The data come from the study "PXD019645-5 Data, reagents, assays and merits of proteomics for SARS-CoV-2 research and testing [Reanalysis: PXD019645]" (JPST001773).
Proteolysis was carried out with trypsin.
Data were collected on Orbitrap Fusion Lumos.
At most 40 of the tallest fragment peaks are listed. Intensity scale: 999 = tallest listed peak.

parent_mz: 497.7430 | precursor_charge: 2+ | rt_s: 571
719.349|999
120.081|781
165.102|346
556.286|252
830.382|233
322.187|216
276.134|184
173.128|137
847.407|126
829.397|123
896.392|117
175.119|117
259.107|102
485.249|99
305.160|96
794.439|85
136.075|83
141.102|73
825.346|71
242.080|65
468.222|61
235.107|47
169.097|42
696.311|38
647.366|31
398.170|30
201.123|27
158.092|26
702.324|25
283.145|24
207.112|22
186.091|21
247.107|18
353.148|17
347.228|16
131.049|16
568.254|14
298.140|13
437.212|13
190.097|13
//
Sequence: FQYAYFR (confidence 99%)
Mods: none
Chemical formula: C50H63N11O11
Calculated mass: 993.4709 Da
Intensity explained: 73%
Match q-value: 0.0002
Measured neutral mass: 993.471 Da
Residues the ladder does not order: none
Peak assignments:
175.119 y1 +R
322.187 y2 +F
485.249 y3 +Y
556.286 y4 +A
719.349 y5 +Y
847.407 y6 +Q
276.134 b2 +FQ
158.092 y1-17
305.160 y2-17
468.222 y3-17
702.324 y5-17
830.382 y6-17
259.107 b2-17
207.112 internal YA-28
235.107 internal YA
398.170 internal YAY
120.081 immonium F
136.075 immonium Y